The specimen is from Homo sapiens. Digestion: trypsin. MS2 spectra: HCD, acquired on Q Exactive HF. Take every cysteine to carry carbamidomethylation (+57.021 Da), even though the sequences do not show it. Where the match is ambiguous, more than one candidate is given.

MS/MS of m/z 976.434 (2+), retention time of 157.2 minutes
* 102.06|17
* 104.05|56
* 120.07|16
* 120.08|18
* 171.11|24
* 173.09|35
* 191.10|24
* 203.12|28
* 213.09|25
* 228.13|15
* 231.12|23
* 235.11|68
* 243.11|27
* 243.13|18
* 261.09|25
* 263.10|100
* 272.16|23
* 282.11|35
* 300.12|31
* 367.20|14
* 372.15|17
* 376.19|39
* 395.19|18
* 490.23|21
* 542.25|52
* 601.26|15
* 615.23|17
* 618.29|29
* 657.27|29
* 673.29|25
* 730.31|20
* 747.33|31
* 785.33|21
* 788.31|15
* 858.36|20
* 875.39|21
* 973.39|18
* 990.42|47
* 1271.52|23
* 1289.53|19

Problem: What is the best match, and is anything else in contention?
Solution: DFLNQEGADPDSIEMVAT, 0.99

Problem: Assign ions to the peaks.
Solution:
mz,ion
263.10,b2
235.11,a2
104.05,imm M
542.25,int(PDSIE)
990.42,b9
376.19,b3
173.09,y2-H2O
282.11,int(PDS-H2O)
747.33,b6
300.12,int(PDS)
618.29,b5
203.12,int(MV-CO)
243.11,int(NQ)
673.29,int(PDSIEM)
261.09,int(EM)
213.09,int(DP)
171.11,int(VA)
191.10,y2
272.16,y3-H2O
1271.52,b12-H2O
231.12,int(MV)
490.23,b4
875.39,b8
730.31,b6-NH3
858.36,b8-NH3
1289.53,b12
243.13,int(IE)
120.08,imm F
973.39,b9-NH3
102.06,y1-H2O
372.15,int(NQE)
120.07,y1
228.13,int(LN)
601.26,b5-NH3

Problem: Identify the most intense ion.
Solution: That peak, m/z 263.10, is b2: the first 2 residues (DF), charge 1+.

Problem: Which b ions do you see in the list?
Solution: b2, b3, b4, b5, b6, b8, b9 and b12.